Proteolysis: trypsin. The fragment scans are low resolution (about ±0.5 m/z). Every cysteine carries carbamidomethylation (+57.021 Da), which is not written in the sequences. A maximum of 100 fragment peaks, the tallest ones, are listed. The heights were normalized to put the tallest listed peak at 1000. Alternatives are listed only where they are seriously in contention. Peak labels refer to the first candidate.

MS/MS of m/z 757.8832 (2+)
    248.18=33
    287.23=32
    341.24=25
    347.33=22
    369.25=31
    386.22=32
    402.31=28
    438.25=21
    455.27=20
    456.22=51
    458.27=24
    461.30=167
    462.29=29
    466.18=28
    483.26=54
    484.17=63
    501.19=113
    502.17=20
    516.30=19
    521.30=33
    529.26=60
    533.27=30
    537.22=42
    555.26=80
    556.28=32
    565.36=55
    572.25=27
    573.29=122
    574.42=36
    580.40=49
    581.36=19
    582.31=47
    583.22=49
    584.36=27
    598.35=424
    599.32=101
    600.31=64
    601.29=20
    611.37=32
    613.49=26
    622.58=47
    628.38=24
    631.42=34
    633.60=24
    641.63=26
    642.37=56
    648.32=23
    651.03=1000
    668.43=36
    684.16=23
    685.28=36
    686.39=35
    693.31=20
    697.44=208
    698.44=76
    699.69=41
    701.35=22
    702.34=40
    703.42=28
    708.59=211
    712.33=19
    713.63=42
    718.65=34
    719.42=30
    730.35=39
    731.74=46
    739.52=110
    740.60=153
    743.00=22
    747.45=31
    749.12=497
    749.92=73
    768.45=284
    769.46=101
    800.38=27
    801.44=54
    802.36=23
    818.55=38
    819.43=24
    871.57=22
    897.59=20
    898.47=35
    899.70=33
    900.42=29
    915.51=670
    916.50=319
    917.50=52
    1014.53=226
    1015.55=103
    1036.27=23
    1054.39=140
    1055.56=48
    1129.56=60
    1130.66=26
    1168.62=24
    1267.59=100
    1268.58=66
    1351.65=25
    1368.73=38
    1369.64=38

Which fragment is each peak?
y2 +TK	248.18
y3 +V	347.33
y4 +N	461.30
y5 +H	598.35
y6 +V	697.44
y7 +A	768.45
y8 +F	915.51
y9 +V	1014.53
y10 +D	1129.56
y12++ +GN	651.03
y13++ +D	708.59
b4	386.22
b5 +D	501.19
b6 +V	600.31
b7 +F	747.45
b10 +AVH	1054.39
b11 +N	1168.62
b12 +V	1267.59
b13 +T	1368.73
y5-H2O	580.40
y8-H2O	897.59
y8-NH3	898.47
b4-NH3	369.25
b5-H2O	483.26
b5-NH3	484.17
b6-H2O	582.31
b6-NH3	583.22
b7-NH3	730.35
b8-H2O	800.38
b8-NH3	801.44
b9-NH3	900.42
b13-NH3	1351.65
a6	572.25
precursor-H2O++	749.12
y4 iso1	462.29
b5 iso1	502.17
y5 iso1	599.32
b6 iso1	601.29
y6 iso1	698.44
y7 iso1	769.46
b8-NH3 iso1	802.36
y8 iso1	916.50
y9 iso1	1015.55
b10 iso1	1055.56
y10 iso1	1130.66
b12 iso1	1268.58
b13 iso1	1369.64

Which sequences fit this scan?
VDGNDVFAVHNVTK (almost certain)

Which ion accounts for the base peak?
The annotation at m/z 651.03 is y12++, which stands for the last 12 residues (GNDVFAVHNVTK), charge 2+.

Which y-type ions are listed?
y2, y3, y4, y5, y6, y7, y8, y9, y10, y12 and y13.

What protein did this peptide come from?
2-oxoisovalerate dehydrogenase subunit alpha (A0A8W8HNG8), residues 285 to 298; number of other genes with the same peptide: 2.